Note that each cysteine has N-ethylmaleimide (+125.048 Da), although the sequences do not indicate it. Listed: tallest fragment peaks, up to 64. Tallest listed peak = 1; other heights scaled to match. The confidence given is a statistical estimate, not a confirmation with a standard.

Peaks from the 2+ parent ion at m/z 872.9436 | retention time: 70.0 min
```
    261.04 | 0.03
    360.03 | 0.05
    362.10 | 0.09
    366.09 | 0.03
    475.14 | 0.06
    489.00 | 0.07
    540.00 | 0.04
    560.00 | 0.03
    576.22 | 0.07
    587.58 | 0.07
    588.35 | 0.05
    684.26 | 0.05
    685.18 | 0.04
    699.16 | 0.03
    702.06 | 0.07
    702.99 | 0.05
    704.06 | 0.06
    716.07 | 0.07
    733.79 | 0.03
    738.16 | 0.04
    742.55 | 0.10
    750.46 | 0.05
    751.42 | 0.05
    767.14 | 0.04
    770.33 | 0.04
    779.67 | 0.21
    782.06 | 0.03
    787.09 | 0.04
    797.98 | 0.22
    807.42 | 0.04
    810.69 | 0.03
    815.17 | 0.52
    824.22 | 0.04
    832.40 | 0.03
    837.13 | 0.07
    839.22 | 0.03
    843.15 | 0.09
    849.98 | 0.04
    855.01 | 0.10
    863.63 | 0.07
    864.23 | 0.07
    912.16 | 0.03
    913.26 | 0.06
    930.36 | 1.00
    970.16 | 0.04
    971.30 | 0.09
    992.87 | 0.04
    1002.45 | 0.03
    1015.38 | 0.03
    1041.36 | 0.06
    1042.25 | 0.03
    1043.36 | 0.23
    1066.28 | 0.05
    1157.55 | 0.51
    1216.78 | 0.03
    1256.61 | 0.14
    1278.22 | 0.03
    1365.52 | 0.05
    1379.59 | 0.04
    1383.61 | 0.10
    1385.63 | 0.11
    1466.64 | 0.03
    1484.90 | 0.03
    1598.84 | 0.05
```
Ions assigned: y3 +TNK at 362.10, y4 +I at 475.14, y5 +T at 576.22, y8 +PEQ at 930.36, y9 +L at 1043.36, y10 +N at 1157.55, y11 +V at 1256.61, y12 +E at 1385.63, y13++ +V at 742.55, y14++ +E at 807.42, b3 +MEV at 360.03, b4 +E at 489.00, b6 +VN at 702.06, b7 +L at 815.17, b9 +PE at 1041.36, b12 +QTI at 1383.61, y8-NH3 at 913.26, b12-H2O at 1365.52, b9 13C at 1042.25
Ranked matches:
1. MEVEVNLPEQTITNK: high
PTMs: none
Molecular formula: C74H125N19O27S
Monoisotopic mass: 1743.8713 Da
Matched intensity: 58%
Cleavages seen: 11 of 14
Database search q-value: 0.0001
Residues the ladder does not order: P8-E9, T13-K15

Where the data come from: Protein cleavage by trypsin. Fragmentation: CID; instrument: Orbitrap Fusion Lumos. Fragment tolerance: 0.5 m/z.